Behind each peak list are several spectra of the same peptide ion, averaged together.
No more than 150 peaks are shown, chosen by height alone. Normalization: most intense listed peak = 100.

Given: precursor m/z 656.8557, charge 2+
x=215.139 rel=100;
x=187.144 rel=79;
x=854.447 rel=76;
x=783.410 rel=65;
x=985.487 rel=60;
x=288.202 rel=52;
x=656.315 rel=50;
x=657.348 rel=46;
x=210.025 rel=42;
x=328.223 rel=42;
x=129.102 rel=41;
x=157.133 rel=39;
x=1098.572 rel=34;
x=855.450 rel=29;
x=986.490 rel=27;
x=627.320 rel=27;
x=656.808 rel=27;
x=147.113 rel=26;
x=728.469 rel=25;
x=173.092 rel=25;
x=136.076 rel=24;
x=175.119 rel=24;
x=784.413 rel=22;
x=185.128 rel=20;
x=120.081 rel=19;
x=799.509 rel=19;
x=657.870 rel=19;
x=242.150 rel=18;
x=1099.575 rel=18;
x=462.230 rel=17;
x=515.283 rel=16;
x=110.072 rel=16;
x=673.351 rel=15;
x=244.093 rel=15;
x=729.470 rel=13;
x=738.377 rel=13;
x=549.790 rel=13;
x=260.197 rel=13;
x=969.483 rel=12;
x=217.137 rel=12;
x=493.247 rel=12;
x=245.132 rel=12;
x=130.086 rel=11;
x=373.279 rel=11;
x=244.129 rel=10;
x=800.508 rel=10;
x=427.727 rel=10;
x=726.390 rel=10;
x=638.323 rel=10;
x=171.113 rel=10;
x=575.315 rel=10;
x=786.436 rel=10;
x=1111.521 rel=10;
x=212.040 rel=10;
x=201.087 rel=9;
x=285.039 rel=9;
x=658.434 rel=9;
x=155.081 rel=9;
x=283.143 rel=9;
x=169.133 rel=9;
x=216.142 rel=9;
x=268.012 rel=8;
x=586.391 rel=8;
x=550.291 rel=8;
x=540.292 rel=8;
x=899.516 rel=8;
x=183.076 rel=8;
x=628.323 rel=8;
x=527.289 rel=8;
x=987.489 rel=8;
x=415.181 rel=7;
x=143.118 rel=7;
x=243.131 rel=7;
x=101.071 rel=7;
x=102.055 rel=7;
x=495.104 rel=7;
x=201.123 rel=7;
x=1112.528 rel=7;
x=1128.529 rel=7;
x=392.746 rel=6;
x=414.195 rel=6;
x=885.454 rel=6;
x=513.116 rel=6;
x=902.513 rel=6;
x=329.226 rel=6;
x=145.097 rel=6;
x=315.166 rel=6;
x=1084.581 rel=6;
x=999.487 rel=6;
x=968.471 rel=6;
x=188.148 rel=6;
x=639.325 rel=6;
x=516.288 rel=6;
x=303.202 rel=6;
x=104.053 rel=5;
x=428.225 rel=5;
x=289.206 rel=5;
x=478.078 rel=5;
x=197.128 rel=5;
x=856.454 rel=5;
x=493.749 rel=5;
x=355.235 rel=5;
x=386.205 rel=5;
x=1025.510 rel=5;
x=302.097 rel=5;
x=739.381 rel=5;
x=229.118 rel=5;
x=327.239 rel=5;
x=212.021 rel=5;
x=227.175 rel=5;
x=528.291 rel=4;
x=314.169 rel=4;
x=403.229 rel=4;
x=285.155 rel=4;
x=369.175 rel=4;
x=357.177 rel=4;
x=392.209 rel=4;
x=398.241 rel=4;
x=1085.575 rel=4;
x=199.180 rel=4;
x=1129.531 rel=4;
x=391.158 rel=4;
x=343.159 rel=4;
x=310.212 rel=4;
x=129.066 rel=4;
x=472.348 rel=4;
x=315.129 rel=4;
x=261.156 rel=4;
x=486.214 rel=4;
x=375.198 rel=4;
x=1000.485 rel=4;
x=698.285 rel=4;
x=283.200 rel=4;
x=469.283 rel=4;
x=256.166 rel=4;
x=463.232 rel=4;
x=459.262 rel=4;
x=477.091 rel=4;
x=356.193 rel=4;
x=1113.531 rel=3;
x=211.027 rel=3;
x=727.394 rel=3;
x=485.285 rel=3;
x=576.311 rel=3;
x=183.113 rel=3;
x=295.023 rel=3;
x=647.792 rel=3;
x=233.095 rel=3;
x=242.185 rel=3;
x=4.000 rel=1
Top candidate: TLLMAGVSHDLR (0.99)
Formula: C56H97N17O17S
Calculated mass: 1311.6969 Da
Explained intensity: 47%
Bond coverage: 10 of 11
Protein match: Sensor histidine kinase EnvZ (envZ, P0AEJ4)
Protein positions: 235-246
Assigned peaks: 215.14 -> b2, 187.14 -> a2, 854.45 -> y8, 783.41 -> y7, 985.49 -> y9, 288.20 -> y2, 328.22 -> b3, 1098.57 -> y10, 855.45 -> y8 13C, 986.49 -> y9 13C, 627.32 -> y5, 175.12 -> y1, 784.41 -> y7 13C, 1099.58 -> y10 13C, 110.07 -> imm H, 549.79 -> y10++, 217.14 -> LM-CO internal, 493.25 -> y9++, 245.13 -> LM internal, 244.13 -> GVS internal, 427.73 -> y8++, 726.39 -> y6, 216.14 -> b2 13C, 550.29 -> y10++ 13C, 540.29 -> y4, 628.32 -> y5 13C, 987.49 -> y9 13C2, 101.07 -> AG-CO internal, 201.12 -> DL-CO internal, 329.23 -> b3 13C, 315.17 -> AGVS internal, 188.15 -> a2 13C, 104.05 -> imm M, 428.23 -> y8++ 13C, 289.21 -> y2 13C, 197.13 -> b2-H2O, 856.45 -> y8 13C2, 493.75 -> y9++ 13C, 386.21 -> y3-NH3, 1025.51 -> b10, 229.12 -> DL internal, 227.18 -> LL internal, 403.23 -> y3, 392.21 -> y7++, 199.18 -> LL-CO internal, 310.21 -> b3-H2O, 129.07 -> AG internal, 459.26 -> b4, 727.39 -> y6 13C

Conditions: The sample derives from Escherichia coli. Fragmentation mode: HCD.